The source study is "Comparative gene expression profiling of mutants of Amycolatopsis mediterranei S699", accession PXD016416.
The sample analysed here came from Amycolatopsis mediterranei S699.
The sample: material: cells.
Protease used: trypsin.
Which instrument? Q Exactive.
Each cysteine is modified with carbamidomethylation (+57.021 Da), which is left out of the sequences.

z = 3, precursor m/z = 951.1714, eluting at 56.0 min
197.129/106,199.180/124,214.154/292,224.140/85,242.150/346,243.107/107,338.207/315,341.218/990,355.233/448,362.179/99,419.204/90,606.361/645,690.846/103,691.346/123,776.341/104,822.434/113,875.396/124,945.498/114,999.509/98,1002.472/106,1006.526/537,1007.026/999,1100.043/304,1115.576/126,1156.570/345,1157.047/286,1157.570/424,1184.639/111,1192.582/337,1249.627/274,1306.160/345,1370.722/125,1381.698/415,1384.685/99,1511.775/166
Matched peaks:
341.22  y(3)
606.36  y(6)
999.51  y(9)
1006.53  y(18)(2+)
1192.58  y(22)(2+)
242.15  b(2)
355.23  b(3)
224.14  b(2)-H2O
338.21  b(3)-NH3
822.43  b(8)-H2O
214.15  a(2)
945.50  precursor-NH3(3+)
419.20  int. DRF
1007.03  y(18)(2+)+i
Hits:
- QLLLADADPAALLDRFETYEPPAPPK	0.90
Chemical formula: C131H203N31O40
Error: +4.2 ppm
Matched intensity: 57%
Protein match: Cytokinin riboside 5'-monophosphate phosphoribohydrolase (RAM_05300, A0A9R0NRZ2)
Position in protein: 161-186
Observed mass: 2850.492 Da
Residues whose order the peaks leave open: Q1-L2, A5-D8, P9-E17, T18-E20, P21-A23, P24-K26